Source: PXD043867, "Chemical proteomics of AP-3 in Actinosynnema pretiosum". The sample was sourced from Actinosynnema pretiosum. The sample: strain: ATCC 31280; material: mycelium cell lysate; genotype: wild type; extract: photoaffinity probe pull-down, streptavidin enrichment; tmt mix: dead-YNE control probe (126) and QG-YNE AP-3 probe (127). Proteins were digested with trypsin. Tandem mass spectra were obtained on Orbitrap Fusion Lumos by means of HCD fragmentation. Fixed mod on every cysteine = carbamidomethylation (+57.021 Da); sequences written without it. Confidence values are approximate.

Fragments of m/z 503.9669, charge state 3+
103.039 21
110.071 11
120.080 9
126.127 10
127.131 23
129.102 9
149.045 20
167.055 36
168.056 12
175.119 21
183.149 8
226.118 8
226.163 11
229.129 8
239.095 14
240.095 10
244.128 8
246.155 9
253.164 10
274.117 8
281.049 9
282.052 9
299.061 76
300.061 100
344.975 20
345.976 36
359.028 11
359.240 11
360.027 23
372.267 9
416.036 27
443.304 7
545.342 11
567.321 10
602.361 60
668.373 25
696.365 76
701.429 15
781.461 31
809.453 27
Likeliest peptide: LRPEAELVGSVLAR - high
Chemical formula: C66H116N20O20 | Calculated mass: 1508.8675 Da | Cleavages seen: 8 of 13 | Organism: Actinosynnema pretiosum | Neutral mass: 1508.879 Da | Order not fixed by the main ion series: L1-A5, S10-V11
Matched peaks: [(175.119, "y1"), (226.118, "VGS-H2O internal"), (229.129, "y2-NH3"), (244.128, "VGS internal"), (246.155, "y2"), (253.164, "b2-NH3"), (359.240, "y3"), (545.342, "y5"), (567.321, "b5"), (602.361, "y6"), (668.373, "a6"), (696.365, "b6"), (701.429, "y7"), (781.461, "a7"), (809.453, "b7")]